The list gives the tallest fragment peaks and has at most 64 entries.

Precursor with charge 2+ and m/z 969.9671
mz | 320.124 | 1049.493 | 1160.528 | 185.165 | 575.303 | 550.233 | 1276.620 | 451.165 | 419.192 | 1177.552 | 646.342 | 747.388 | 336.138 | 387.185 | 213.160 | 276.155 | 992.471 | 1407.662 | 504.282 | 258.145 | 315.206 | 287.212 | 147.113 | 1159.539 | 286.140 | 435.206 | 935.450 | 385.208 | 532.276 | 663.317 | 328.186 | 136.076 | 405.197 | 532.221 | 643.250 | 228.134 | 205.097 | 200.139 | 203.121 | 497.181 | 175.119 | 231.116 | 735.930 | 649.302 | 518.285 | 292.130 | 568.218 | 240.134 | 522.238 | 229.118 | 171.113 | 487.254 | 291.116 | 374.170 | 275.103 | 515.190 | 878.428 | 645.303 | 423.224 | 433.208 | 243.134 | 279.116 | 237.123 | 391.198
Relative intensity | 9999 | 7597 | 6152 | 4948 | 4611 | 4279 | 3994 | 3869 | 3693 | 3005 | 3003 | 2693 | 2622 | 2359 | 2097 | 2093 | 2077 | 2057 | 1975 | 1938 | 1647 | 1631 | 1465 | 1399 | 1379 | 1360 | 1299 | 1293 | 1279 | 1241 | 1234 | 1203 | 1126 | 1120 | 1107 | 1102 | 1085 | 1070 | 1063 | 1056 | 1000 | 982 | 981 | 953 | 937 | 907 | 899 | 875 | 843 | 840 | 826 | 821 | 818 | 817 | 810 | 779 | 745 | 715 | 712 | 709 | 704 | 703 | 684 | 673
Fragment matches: {"y1 +K": 147.113, "y2 +E": 276.155, "y3 +E": 405.197, "y4 +L": 518.285, "y5 +G": 575.303, "y6 +A": 646.342, "y7 +T": 747.388, "y8 +M": 878.428, "y9 +G": 935.450, "y10 +G": 992.471, "y11 +G": 1049.493, "y12 +Q": 1177.552, "y13 +V": 1276.620, "y14 +M": 1407.662, "b2 +VI": 213.160, "b3 +D": 328.186, "b4 +G": 385.208, "b5 +F": 532.276, "b6 +M": 663.317, "y2-H2O": 258.145, "y3-H2O": 387.185, "y12-H2O": 1159.539, "y12-NH3": 1160.528, "b6-H2O": 645.303, "a2": 185.165, "a5": 504.282, "GL internal": 171.113, "VQ-CO internal": 200.139, "MV-CO internal": 203.121, "GF internal": 205.097, "VQ internal": 228.134, "ID internal": 229.118, "MV internal": 231.116, "LE internal": 243.134, "FM internal": 279.116, "IDG internal": 286.140, "DGF internal": 320.124, "GFM internal": 336.138, "IDGF internal": 433.208, "GFMV internal": 435.206, "DGFM internal": 451.165}
Putative IDs:
- VIDGFMVQGGGMTAGLEEK (confidence 99%)
Formula: C83H135N21O28S2 | Share of listed intensity explained: 76% | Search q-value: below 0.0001 | From protein: Peptidyl-prolyl cis-trans isomerase (ppiB, B6EH42) | Residues: 44-62

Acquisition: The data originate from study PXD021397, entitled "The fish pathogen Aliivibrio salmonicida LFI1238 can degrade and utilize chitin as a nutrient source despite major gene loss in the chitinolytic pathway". The material is from Aliivibrio salmonicida LFI1238. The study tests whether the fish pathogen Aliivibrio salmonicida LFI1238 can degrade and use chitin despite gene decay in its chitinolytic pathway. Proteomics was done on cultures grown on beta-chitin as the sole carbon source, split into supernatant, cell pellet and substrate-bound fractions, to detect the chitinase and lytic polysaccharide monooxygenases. Experimental condition: strain: LFI1238; medium: minimal medium with 1% beta-chitin as sole carbon source; time: mid-exponential phase. Cleavage enzyme: trypsin. The peptide ions were fragmented by HCD; the mass spectrometer was Q Exactive.